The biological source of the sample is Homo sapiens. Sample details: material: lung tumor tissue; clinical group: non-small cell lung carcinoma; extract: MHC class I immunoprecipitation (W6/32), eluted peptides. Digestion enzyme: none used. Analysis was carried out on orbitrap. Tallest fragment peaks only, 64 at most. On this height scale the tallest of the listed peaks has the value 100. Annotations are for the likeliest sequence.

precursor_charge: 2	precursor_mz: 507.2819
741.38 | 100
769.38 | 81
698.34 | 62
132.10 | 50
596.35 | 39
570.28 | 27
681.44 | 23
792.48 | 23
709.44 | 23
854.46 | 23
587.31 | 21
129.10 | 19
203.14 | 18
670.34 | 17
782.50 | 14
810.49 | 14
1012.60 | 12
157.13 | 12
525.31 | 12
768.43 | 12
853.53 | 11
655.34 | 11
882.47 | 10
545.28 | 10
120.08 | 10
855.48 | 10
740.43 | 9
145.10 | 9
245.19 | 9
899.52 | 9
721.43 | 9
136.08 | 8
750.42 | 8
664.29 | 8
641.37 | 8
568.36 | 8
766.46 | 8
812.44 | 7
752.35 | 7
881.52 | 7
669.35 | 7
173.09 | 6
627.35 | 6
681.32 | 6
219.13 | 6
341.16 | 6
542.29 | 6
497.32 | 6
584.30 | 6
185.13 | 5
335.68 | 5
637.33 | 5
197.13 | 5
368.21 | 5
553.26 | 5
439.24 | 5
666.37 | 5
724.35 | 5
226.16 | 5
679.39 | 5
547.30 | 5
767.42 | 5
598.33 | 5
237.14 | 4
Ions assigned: a7 at 741.38; b7 at 769.38; b6 at 698.34; y1 at 132.10; b5 at 570.28; a6 at 670.34; int. PRAMQA at 655.34; b8 at 882.47; y2 at 245.19; b7-NH3 at 752.35; b6-NH3++ at 341.16; a5 at 542.29; int. PRAMQ at 584.30; b3 at 368.21; b5-NH3 at 553.26; b4 at 439.24
First choice: NPRAMQALL
ID confidence: 0.99
Monoisotopic mass: 1012.5488 Da
Share of listed intensity explained: 45%
Cleavages seen: 6 of 8
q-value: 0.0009
Residues whose order the peaks leave open: N1-R3